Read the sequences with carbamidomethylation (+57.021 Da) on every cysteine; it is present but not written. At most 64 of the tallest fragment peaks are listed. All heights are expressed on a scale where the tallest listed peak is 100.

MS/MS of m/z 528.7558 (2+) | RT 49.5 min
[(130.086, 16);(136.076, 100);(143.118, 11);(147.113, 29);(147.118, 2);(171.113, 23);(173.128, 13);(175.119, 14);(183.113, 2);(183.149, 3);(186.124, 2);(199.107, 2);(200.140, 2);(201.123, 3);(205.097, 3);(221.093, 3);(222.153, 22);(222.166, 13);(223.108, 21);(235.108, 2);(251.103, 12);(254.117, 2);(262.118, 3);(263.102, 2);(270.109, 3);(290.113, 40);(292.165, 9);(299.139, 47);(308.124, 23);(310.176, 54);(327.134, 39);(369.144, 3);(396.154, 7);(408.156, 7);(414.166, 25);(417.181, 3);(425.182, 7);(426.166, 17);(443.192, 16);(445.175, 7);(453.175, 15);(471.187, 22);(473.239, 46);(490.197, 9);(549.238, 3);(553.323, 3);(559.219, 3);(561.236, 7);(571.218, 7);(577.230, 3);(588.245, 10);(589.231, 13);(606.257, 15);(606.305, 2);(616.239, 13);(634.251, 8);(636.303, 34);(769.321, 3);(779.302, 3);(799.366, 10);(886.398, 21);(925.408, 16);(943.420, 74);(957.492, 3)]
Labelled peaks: 147.113 [y1+ +K] | 310.176 [y2+ +Y] | 473.239 [y3+ +Y] | 636.303 [y4+ +Y] | 799.366 [y5+ +Y] | 886.398 [y6+ +S] | 943.420 [y7+ +G] | 171.113 [b2+ +IG] | 130.086 [y1-NH3+] | 292.165 [y2-H2O+] | 925.408 [y7-H2O+] | 143.118 [a2+] | 223.108 [internal-SY-CO] | 251.103 [internal-SY] | 290.113 [internal-GSY-H2O] | 299.139 [internal-YY-CO] | 308.124 [internal-GSY] | 327.134 [internal-YY] | 396.154 [internal-SYY-H2O] | 414.166 [internal-SYY] | 471.187 [internal-GSYY] | 490.197 [internal-YYY] | 577.230 [internal-SYYY] | 136.076 [immonium Y]
Best candidate: IGSYYYYK
Est. probability: 99%
Close rivals: none close
Mods: none | Elemental formula: C53H69N9O14 | Calculated monoisotopic mass: 1055.4964 Da | Precursor mass error: +0.6 ppm | Bond coverage: 7 of 7 | Protein: Prolyl endopeptidase (KK1_008197, A0A151U831) | Observed mass: 1055.497 Da

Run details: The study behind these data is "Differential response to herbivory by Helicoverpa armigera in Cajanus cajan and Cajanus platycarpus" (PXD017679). The sample was obtained from Cajanus cajan. The sample: material: leaf. Proteins were subjected to digestion with trypsin. The peptides were measured on Q Exactive HF.